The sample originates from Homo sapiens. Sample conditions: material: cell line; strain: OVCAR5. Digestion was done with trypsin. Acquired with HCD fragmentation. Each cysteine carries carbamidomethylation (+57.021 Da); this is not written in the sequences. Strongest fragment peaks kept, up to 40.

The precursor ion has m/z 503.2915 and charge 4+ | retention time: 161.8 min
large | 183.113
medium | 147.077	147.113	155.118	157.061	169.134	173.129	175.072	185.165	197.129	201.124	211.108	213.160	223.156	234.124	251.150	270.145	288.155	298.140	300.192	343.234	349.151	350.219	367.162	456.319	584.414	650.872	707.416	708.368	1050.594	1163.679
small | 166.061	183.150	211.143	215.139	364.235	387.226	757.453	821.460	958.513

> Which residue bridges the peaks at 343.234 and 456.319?
The spacing comes out at 113.085. That corresponds to leucine or isoleucine (L/I), residue mass 113.084.

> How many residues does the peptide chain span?
Residue count: 18.

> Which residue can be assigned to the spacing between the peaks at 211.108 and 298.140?
A difference of 87.032 is observed; it matches serine (S), residue mass 87.032.

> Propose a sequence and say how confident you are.
[-17.0265]-QVSSLVLHIEEAHKLPVK, very high

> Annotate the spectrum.
147.113 (y1), 343.234 (y3), 456.319 (y4), 584.414 (y5), 1050.594 (y9), 1163.679 (y10), 650.872 (y11^2), 707.416 (y12^2), 211.108 (b2), 298.140 (b3), 367.162 (b4-18), 183.113 (a2), 270.145 (a3), 147.077 (internal SS-28), 157.061 (internal SS-18), 169.134 (internal PV-28), 173.129 (internal SL-28), 175.072 (internal SS), 183.150 (internal LP-28), 185.165 (internal LV-28), 197.129 (internal PV), 201.124 (internal SL), 211.143 (internal LP), 213.160 (internal LV), 223.156 (internal LH-28), 251.150 (internal LH), 288.155 (internal SSL), 300.192 (internal SLV), 350.219 (internal VLH), 364.235 (internal LHI), 387.226 (internal VSSL)

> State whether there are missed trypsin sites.
1 skipped, after K14.